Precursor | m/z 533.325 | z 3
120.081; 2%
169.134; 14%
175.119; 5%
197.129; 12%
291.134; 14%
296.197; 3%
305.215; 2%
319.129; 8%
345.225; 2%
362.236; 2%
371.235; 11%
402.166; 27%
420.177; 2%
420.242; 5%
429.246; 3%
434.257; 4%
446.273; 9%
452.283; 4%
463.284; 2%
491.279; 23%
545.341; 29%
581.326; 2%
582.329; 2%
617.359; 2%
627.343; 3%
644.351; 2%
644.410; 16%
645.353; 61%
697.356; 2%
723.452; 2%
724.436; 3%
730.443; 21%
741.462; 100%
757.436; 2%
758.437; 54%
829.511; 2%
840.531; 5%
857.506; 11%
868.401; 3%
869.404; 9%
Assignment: [TMTpro]-GEPGLVPVVTGIR
How sure: 99%
Bonds covered: 10 of 12 | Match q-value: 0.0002 | Protein match: Collagen alpha-2(V) chain (Col5a2, Q3U962) | Residues: 114-126 | Measured neutral mass: 1596.953 Da | Stretches of unproven order: P3-G4, G11-I12
Peak labels: 169.134 (VP-CO internal); 175.119 (y1); 197.129 (VP internal); 296.197 (VPV internal); 305.215 (intact tag); 345.225 (y3); 362.236 (b1); 371.235 (y7++); 429.246 (y4-NH3); 446.273 (y4); 463.284 (a2); 491.279 (b2); 545.341 (y5); 617.359 (a4); 627.343 (b4-H2O); 644.410 (y6); 645.353 (b4); 723.452 (y7-H2O); 724.436 (y7-NH3); 730.443 (a5); 741.462 (y7); 758.437 (b5); 829.511 (a6); 840.531 (y8); 857.506 (b6)

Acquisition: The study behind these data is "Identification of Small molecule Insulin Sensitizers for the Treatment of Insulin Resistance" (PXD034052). Species of origin: Mus musculus. Experimental condition: multiplex: pooled TMTpro-16plex channels of mixed experimental conditions. Enzymatic digestion was performed using trypsin. Spectra from Orbitrap Eclipse, fragmentation method HCD.